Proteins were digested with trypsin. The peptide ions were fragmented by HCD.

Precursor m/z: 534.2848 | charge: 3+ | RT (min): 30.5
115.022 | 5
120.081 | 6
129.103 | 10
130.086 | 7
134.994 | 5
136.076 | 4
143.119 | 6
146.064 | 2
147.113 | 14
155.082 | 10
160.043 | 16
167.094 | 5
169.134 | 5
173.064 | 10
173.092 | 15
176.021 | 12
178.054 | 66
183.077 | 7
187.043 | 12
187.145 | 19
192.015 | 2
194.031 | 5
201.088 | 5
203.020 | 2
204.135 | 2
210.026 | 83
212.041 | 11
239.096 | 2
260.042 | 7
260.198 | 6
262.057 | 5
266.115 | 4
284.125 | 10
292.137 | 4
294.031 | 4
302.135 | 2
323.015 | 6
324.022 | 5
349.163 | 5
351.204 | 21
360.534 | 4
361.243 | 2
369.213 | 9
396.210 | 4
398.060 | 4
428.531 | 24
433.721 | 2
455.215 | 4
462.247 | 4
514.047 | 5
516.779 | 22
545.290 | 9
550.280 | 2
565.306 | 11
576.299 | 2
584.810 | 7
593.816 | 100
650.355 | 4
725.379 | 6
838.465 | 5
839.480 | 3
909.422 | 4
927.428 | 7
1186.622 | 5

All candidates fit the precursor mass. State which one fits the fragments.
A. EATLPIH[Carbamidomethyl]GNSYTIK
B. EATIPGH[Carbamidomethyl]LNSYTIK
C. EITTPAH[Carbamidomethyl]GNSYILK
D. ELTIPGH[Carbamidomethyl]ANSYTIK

B; EATIPGH[Carbamidomethyl]LNSYTIK.

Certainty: 90%
Labelled peaks:
129.103  y1-H2O
130.086  y1-NH3
136.076  immonium Y
147.113  y1
173.092  a2
183.077  b2-H2O
201.088  b2
260.198  y2
284.125  b3-H2O
302.135  b3
349.163  int PGH[Carbamidomethyl]
361.243  y3
369.213  int TIPG
462.247  int IPGH[Carbamidomethyl]
516.779  y8(2+)
545.290  y9(2+)
584.810  y10-H2O(2+)
593.816  y10(2+)
650.355  y11(2+)
725.379  y6
838.465  y7
1186.622  y10